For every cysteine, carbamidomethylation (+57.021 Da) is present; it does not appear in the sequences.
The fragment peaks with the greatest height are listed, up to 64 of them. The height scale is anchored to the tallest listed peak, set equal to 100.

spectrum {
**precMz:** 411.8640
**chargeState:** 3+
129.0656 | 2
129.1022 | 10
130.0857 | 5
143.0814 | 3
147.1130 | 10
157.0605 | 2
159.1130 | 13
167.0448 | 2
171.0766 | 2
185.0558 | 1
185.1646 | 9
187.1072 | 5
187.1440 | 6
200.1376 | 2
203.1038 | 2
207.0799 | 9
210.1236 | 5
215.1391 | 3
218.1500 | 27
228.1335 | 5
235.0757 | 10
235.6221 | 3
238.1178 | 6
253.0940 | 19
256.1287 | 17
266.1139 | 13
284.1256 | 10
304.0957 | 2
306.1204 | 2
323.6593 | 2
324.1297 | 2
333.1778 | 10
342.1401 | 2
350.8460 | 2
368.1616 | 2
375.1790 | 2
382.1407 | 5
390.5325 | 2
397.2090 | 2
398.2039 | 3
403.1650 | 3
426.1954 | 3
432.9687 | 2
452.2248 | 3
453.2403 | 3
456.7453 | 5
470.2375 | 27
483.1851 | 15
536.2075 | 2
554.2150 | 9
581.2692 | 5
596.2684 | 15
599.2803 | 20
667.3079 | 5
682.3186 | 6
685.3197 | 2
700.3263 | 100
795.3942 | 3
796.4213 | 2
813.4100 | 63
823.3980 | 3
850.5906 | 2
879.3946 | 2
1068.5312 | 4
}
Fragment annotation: y_1 (147.1130) | y_2 (218.1500) | y_3 (333.1778) | y_4 (470.2375) | y_4++ (235.6221) | y_5 (599.2803) | y_6 (700.3263) | y_7 (813.4100) | y_8++ (456.7453) | b_2 (235.0757) | y_1-H2O (129.1022) | y_1-NH3 (130.0857) | y_4-H2O (452.2248) | y_5-H2O (581.2692) | y_6-H2O (682.3186) | y_7-H2O (795.3942) | y_7-H2O++ (398.2039) | y_10-H2O (1068.5312) | b_2-CH4SO (171.0766) | b_3-H2O (304.0957) | b_4-H2O (403.1650) | a_2 (207.0799) | precursor-CH4SO+++ (390.5325) | int. SV-CO (159.1130) | int. SV (187.1072) | int. IT-CO (187.1440) | int. IT (215.1391) | int. HD (253.0940) | int. HDA (324.1297) | int. TEHD (483.1851)
Candidate sequences: {"M(+15.99)SSVITEHDAK": "near certain"}
Mods: oxidation on M1
Elemental formula: C50H84N14O20S
Precursor error: -0.4 ppm
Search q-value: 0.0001
Protein match: Tyrosine--tRNA ligase (LOC113503429, A0A7E5WK95)
Protein positions: 133-143
Observed mass: 1232.570 Da
Residues the ladder does not order: M1-S2

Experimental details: Organisms in this study: Spodoptera frugiperda and Trichoplusia ni. Recorded for this sample: strain: High Five; material: cells; extract: tryptic peptides, high pH reversed-phase prefractionated; method: MaxQuant Andromeda peak list, HCD FTMS. Proteolysis was carried out with trypsin. Charge deconvolution was applied to those fragments whose charge was readable.